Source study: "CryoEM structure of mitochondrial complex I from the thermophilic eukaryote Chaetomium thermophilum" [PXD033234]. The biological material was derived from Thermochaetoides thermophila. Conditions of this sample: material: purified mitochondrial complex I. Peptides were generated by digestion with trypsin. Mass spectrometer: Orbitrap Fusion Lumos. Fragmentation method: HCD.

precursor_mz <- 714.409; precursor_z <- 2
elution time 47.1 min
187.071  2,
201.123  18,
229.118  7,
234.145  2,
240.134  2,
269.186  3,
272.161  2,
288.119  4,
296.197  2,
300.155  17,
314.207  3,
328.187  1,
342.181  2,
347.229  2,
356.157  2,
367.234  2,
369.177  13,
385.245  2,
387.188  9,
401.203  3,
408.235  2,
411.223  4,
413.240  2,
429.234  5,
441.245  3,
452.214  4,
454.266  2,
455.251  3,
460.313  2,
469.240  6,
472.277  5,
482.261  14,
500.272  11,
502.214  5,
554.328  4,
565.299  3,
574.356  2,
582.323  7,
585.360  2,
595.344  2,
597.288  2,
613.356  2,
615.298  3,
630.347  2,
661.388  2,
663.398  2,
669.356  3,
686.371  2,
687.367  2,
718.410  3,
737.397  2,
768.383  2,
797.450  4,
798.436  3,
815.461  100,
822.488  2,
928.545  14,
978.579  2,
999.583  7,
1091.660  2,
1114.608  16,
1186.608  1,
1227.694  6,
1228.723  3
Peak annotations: 234.145 [y2+]; 347.229 [y3+]; 460.313 [y4+]; 574.356 [y5+]; 661.388 [y6+]; 718.410 [y7+]; 815.461 [y8+]; 408.235 [y8++]; 928.545 [y9+]; 999.583 [y10+]; 1114.608 [y11+]; 1227.694 [y12+]; 201.123 [b2+]; 314.207 [b3+]; 429.234 [b4+]; 500.272 [b5+]; 613.356 [b6+]; 797.450 [y8-H2O+]; 798.436 [y8-NH3+]; 296.197 [b3-H2O+]; 411.223 [b4-H2O+]; 482.261 [b5-H2O+]; 595.344 [b6-H2O+]; 472.277 [a5+]; 585.360 [a6+]; 187.071 [internal DA]; 229.118 [internal ID]; 300.155 [internal IDA]; 356.157 [internal PGSN]; 413.240 [internal IIDA]; 469.240 [internal PGSNL]; 582.323 [internal PGSNLL]
ID: SIIDALPGSNLLSK
ID confidence: 0.99
Mods: none
Formula: C63H110N16O21
Intensity explained: 74%
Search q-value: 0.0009
From protein: ATP synthase subunit 4 (CTHT_0003360, G0RZL3)
Measured neutral mass: 1426.803 Da